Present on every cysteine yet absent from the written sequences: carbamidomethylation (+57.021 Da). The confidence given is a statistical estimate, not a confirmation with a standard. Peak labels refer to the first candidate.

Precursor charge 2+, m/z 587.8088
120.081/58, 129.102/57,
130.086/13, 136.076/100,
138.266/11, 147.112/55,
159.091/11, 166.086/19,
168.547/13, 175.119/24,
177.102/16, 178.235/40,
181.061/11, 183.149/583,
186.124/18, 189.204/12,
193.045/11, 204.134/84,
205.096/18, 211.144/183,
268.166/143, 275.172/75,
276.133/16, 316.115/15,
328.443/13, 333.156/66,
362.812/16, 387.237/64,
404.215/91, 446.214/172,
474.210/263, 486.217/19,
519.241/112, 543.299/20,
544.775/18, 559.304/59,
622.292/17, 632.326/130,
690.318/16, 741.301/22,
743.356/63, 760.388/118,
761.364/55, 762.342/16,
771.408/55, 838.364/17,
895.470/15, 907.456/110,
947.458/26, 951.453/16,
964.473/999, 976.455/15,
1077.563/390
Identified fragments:
y1+ +K 147.11
y2+ +G 204.13
y3+ +A 275.17
y4+ +E 404.22
y5+ +D 519.24
y6+ +I 632.33
y7+ +Q 760.39
y8+ +F 907.46
y9+ +G 964.47
y10+ +L 1077.56
b2+ +PL 211.14
b3+ +G 268.17
b5+ +FQ 543.30
b7+ +ID 771.41
y1-H2O+ 129.10
y1-NH3+ 130.09
y2-H2O+ 186.12
y7-NH3+ 743.36
y9-NH3+ 947.46
a2+ 183.15
internal GF-CO 177.10
internal GF 205.10
internal FQ 276.13
internal DEA 316.12
internal GFQ 333.16
internal QIDE 486.22
imm(F) 120.08
What it could be:
- PLGFQIDEAGK, probability 0.99
Elemental formula: C53H83N13O17
Matched intensity: 77%
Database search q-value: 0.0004
Observed mass: 1173.603 Da
Order not shown by the fragments: none

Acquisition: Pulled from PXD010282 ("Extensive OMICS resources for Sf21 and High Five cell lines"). The study's record names Spodoptera frugiperda and Trichoplusia ni. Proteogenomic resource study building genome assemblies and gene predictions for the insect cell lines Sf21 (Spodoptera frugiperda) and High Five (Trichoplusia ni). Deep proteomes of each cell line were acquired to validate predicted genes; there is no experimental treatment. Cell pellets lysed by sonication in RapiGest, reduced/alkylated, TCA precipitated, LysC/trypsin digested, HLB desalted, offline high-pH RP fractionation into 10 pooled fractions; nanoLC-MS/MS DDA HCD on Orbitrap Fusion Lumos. Sample details: strain: High Five; material: cells; extract: tryptic peptides, high pH reversed-phase prefractionated; method: MaxQuant Andromeda peak list, HCD FTMS. Enzyme: trypsin. Charge deconvolution was applied to those fragments whose charge was readable.